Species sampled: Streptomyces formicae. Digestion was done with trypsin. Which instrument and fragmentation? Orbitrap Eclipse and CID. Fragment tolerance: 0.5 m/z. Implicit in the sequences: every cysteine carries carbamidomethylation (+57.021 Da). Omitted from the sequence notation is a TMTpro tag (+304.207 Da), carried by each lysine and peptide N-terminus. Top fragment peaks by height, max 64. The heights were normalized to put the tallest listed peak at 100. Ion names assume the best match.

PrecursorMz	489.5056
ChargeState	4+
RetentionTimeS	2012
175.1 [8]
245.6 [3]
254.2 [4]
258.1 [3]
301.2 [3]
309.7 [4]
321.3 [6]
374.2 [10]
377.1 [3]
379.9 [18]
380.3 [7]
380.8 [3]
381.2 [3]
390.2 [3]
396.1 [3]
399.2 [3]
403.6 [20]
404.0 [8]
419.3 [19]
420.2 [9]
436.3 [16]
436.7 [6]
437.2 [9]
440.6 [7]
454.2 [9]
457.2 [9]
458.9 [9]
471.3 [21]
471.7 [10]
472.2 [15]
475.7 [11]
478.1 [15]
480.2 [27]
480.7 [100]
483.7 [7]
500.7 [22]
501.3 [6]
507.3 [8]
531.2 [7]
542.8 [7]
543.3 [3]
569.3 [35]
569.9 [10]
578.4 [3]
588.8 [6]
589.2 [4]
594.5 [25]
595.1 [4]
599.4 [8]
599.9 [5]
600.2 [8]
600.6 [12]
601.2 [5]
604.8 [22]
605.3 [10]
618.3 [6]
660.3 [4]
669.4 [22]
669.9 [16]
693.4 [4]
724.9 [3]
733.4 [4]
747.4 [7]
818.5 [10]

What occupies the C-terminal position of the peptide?
Arginine [R].

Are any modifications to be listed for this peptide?
None to report.

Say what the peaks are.
175.1 = y1+ +R, 531.2 = y5+, 436.3 = y8++ +AIR, 500.7 = y9++ +E, 569.3 = y10++ +H, 604.8 = y11++ +A, 733.4 = y13++ +QE, 419.3 = b1+ +N, 618.3 = b3+ +AQ, 747.4 = b4+ +E, 818.5 = b5+ +A, 542.8 = b7++ +HE, 578.4 = b8++ +A, 475.7 = b10+++ +IR, 594.5 = b14+++, 669.4 = y12++ or y6-H2O+

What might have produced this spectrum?
NAQEAHEAIRPSGDR (very strong)

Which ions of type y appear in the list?
y1, y5, y8, y9, y10, y11 and y13.